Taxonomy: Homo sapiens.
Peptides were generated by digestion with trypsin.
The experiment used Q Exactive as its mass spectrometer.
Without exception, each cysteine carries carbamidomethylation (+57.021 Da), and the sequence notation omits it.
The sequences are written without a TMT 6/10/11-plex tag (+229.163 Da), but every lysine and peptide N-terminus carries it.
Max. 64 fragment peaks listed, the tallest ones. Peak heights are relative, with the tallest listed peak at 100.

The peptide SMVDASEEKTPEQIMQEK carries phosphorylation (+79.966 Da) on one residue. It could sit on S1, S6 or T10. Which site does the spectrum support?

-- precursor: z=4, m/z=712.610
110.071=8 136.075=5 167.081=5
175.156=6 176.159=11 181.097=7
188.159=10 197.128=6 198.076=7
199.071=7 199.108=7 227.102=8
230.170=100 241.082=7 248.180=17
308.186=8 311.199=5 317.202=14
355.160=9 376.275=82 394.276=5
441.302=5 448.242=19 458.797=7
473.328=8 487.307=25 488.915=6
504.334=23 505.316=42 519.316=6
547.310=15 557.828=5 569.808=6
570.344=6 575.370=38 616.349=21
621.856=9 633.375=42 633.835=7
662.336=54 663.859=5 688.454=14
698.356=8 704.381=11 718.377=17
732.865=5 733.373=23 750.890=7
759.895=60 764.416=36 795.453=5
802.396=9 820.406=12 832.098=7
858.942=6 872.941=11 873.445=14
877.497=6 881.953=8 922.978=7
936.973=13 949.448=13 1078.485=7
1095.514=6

Ion(s) b9^2 at 718.377, b6 at 820.406 and b7 at 949.448: match for T10, no match for S6. Judged by b2 at 448.242, b4 at 662.336 and b5 at 733.373, the fit is to T10 and not to S1. The site is T10, that is, SMVDASEEKT[+79.9663]PEQIMQEK.

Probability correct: 99%
Fragment annotation:
376.275 y1
505.316 y2
633.375 y3
764.416 y4
877.497 y5
317.202 b1
448.242 b2
547.310 b3
662.336 b4
733.373 b5
820.406 b6
949.448 b7
1078.485 b8
718.377 b9^2
487.307 y2-18
616.349 y3-17
308.186 y3-18^2
802.396 b6-18
759.895 b10-98^2
872.941 b12-98^2
936.973 b13-98^2
519.316 a3
199.108 internal PE-28
227.102 internal PE
355.160 internal PEQ
230.170 whole tag
873.445 b12-98^2 M+1